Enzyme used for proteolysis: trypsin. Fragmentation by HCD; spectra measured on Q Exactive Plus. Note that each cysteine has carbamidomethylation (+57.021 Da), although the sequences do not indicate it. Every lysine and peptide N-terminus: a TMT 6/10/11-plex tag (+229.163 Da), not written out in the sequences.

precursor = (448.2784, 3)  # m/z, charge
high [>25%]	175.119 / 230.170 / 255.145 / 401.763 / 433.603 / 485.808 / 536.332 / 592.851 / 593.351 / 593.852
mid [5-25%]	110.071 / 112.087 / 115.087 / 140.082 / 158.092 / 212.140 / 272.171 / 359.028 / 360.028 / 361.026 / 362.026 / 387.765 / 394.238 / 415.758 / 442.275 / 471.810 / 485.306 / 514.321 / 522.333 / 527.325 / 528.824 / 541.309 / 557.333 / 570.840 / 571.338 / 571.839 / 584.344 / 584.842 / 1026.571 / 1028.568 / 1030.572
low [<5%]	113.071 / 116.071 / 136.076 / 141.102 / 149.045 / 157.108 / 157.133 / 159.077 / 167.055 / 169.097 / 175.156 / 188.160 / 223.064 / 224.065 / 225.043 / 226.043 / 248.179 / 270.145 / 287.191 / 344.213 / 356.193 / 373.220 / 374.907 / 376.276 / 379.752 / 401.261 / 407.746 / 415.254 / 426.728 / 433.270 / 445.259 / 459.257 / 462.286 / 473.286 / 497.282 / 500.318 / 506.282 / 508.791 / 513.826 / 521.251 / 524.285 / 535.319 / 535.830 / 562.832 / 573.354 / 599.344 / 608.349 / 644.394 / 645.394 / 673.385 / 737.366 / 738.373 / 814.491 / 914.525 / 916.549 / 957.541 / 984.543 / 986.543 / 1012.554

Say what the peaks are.
175.119 [y(1) +R], 272.171 [y(2) +P], 373.220 [y(3) +T], 541.309 [y(5) +PA], 528.824 [y(8)^2+ +GTK], 287.191 [b(1) +G], 344.213 [b(2) +G], 445.259 [b(3) +T], 401.763 [b(4)^2+ +K], 485.808 [b(6)^2+ +PA], 536.332 [b(7)^2+ +T], 157.108 [y(1)-18], 158.092 [y(1)-17], 255.145 [y(2)-17], 356.193 [y(3)-17], 524.285 [y(5)-17], 527.325 [b(7)-18^2+], 442.275 [parent-18^3+], 270.145 [int PAT], 112.087 [imm R-17], 230.170 [cleaved tag]

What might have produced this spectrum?
GGTKPATPR [confident]